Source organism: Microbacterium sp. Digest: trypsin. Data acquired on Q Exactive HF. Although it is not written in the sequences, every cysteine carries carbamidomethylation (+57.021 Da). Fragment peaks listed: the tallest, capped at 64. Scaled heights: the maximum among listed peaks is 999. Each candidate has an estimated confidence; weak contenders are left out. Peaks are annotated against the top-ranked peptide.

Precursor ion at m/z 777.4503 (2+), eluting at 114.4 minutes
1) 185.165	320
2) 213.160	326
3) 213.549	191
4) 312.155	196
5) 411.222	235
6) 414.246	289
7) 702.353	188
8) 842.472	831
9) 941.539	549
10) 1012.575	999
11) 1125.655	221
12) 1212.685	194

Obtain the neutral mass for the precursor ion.
By the relation M = (m/z − 1.00728) × 2, M is 1552.886 Da.

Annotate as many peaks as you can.
y4	414.246
y8	842.472
y9	941.539
y10	1012.575
y11	1125.655
y12	1212.685
b2	213.160
b4-H2O	411.222
a2	185.165

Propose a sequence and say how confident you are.
VLESIAVSLLDAAPR, firm

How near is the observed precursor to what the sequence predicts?
The calculated value is m/z 777.4485, and the resulting error is +2.3 ppm.